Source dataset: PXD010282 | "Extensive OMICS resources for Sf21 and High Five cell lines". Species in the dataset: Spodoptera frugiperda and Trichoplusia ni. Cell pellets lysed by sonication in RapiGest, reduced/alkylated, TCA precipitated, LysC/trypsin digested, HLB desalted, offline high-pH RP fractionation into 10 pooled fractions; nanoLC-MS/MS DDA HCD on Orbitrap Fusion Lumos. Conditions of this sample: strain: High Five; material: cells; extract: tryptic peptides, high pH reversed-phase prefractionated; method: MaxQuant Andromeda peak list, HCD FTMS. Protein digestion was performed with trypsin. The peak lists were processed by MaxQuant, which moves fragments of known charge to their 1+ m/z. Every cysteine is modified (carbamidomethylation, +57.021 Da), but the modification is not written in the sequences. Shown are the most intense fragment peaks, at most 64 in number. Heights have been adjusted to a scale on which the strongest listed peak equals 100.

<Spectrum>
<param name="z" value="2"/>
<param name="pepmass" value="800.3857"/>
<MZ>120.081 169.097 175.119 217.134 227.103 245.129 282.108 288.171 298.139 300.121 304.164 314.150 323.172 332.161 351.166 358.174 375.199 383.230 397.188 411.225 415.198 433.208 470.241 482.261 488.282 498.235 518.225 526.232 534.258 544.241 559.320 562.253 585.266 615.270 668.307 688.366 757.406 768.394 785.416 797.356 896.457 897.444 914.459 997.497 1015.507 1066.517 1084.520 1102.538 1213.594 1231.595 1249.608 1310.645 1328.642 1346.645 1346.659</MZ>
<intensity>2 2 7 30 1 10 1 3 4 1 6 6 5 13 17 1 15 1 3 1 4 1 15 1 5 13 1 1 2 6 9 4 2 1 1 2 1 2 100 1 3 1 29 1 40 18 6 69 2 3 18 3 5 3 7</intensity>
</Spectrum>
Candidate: [Gln->pyro-Glu]-QAAPFSTEPEAIAER
Probability correct: 99%
Lower-ranked matches: n/a
Chemical formula: C70H106N18O25 | Calculated mass: 1598.7577 Da | Precursor mass error: -0.5 ppm | Bond coverage: 12 of 14 | Residues the ladder does not order: Q1-A3
Labelled peaks: {"120.081": "immonium F", "169.097": "AP internal", "175.119": "y1", "217.134": "PF-CO internal", "227.103": "EP internal", "245.129": "PF internal", "298.139": "PEA internal", "304.164": "y2", "314.150": "PFS-H2O internal", "323.172": "a4", "332.161": "PFS internal", "351.166": "b4", "358.174": "y3-NH3", "375.199": "y3", "411.225": "PEAI internal", "433.208": "PFST internal", "470.241": "a5", "482.261": "PEAIA internal", "488.282": "y4", "498.235": "b5", "559.320": "y5", "562.253": "PFSTE internal", "585.266": "b6", "668.307": "b7-H2O", "688.366": "y6", "768.394": "y7-NH3", "785.416": "y7", "914.459": "y8", "997.497": "y9-H2O", "1015.507": "y9", "1084.520": "y10-H2O", "1102.538": "y10", "1231.595": "y11-H2O", "1249.608": "y11", "1328.642": "y12-H2O", "1346.659": "y12"}